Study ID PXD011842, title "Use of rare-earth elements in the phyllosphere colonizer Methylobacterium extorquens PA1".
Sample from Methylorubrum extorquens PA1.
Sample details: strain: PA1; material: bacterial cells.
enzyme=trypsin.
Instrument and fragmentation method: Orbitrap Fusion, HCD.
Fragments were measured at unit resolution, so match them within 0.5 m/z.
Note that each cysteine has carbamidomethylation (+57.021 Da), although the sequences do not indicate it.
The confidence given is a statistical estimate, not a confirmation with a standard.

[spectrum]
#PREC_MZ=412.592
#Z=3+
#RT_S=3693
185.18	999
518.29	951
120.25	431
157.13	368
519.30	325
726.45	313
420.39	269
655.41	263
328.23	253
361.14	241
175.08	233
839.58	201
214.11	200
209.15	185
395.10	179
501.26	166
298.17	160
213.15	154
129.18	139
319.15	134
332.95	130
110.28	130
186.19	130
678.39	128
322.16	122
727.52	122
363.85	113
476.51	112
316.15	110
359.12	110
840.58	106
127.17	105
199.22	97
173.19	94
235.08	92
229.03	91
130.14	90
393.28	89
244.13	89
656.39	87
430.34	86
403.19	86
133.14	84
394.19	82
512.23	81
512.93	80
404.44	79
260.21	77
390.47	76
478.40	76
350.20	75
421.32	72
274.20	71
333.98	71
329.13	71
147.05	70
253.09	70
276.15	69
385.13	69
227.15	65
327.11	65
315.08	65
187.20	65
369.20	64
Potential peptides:
#1 VIALLAHPFVR (very high)
Modifications: none
Molecular formula: C60H98N16O12
Backbone bonds with an ion: 7 of 10
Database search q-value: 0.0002
Residues the ladder does not order: V1-I2, A3-L4, P8-F9
Assignments: y1 +R at 175.08; y2 +V at 274.20; y4 +PF at 518.29; y5 +H at 655.41; y5^2 at 328.23; y6 +A at 726.45; y6^2 at 363.85; y7 +L at 839.58; y7^2 at 420.39; y9^2 +AL at 512.23; b2 +VI at 213.15; y1-H2O at 157.13; y4-NH3 at 501.26; a2 at 185.18; F immonium at 120.25; y4 M+1 at 519.30; y5 M+1 at 656.39; y6 M+1 at 727.52; y7 M+1 at 840.58